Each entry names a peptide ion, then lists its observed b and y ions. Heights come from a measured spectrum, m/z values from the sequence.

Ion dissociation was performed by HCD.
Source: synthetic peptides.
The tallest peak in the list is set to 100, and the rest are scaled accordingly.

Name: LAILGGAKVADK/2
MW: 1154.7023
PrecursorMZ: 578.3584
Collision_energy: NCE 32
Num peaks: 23
147.113 8 y1+
185.128 44 b2+
262.140 4 y2+
298.213 40 b3+
333.177 5 y3+
344.703 2 y7++
373.214 8 y8++
411.297 2 b4+
429.756 26 y9++
432.245 8 y4+
486.298 27 y10++
521.816 11 y11++
560.340 6 y5+
596.377 1 b7+
631.377 3 y6+
688.399 16 y7+
745.420 100 y8+
823.540 2 b9+
858.504 65 y9+
894.577 1 b10+
971.588 17 y10+
1009.604 3 b11+
1042.625 4 y11+

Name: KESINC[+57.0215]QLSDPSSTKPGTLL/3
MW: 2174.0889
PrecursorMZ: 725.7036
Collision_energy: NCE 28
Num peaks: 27
132.102 17 y1+
245.186 8 y2+
345.177 4 b3+
366.671 8 b6++
430.700 19 b7++
458.261 14 b4+
487.242 9 b8++
500.308 38 y5+
500.787 100 y10++
530.758 10 b9++
558.301 10 y11++
572.304 13 b5+
588.272 10 b10++
628.403 9 y6+
658.359 4 y13++
729.451 13 y7+
732.334 9 b6+
816.483 24 y8+
860.393 44 b7+
903.515 32 y9+
959.483 5 y18++
973.477 20 b8+
1000.567 73 y10+
1060.509 14 b9+
1115.594 5 y11+
1175.536 51 b10+
1202.626 12 y12+

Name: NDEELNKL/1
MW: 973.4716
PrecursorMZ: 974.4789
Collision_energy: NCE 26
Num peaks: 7
359.120 22 b3+
374.240 55 y3+
487.324 32 y4+
488.162 100 b4+
601.246 72 b5+
715.289 24 b6+
745.409 42 y6+

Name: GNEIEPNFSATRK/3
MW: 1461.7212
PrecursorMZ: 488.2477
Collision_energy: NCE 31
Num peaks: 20
147.113 3 y1+
172.072 25 b2+
238.153 1 y4++
281.669 1 y5++
301.114 13 b3+
303.214 2 y2+
355.203 3 y6++
404.262 6 y3+
412.225 7 y7++
414.198 1 b4+
460.751 100 y8++
475.299 16 y4+
525.272 22 y9++
562.331 34 y5+
581.814 8 y10++
646.336 10 y11++
709.399 19 y6+
823.442 11 y7+
920.495 28 y8+
1049.537 4 y9+

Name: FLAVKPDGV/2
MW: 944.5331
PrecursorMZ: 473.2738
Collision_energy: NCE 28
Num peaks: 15
118.086 8 y1+
175.108 1 y2+
258.145 14 y5++
261.160 36 b2+
290.135 1 y3+
332.197 8 b3+
343.198 5 y7++
387.187 68 y4+
399.740 2 y8++
515.282 26 y5+
614.351 19 y6+
685.388 100 y7+
771.440 1 b7+
798.472 14 y8+
828.461 2 b8+

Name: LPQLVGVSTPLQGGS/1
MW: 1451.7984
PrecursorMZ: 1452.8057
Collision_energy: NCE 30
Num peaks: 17
211.144 7 b2+
339.203 100 b3+
348.151 15 y4+
452.287 43 b4+
551.355 42 b5+
558.288 95 y6+
608.377 39 b6+
659.336 20 y7+
707.445 48 b7+
794.477 11 b8+
895.525 15 b9+
902.458 12 y10+
1001.526 5 y11+
1105.662 3 b11+
1233.720 7 b12+
1339.722 5 y14+
1347.763 2 b14+

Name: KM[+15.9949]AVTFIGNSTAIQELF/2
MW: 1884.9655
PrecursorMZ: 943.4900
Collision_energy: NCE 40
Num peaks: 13
166.086 100 y1+
276.138 22 b2+
279.170 34 y2+
347.175 16 b3+
446.243 56 b4+
489.758 19 b9++
533.273 31 b10++
547.291 39 b5+
694.359 96 b6+
807.443 77 b7+
864.465 46 b8+
978.508 26 b9+
1237.625 22 b12+

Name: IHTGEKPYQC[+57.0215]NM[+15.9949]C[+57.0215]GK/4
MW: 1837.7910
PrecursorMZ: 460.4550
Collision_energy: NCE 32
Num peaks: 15
147.113 24 y1+
204.134 38 y2+
251.150 100 b2+
352.198 15 b3+
364.165 50 y3+
382.208 3 b7++
409.219 3 b4+
463.740 25 b8++
511.200 27 y4+
527.769 10 b9++
538.262 15 b5+
607.785 5 b10++
625.243 14 y5+
664.806 3 b11++
666.357 7 b6+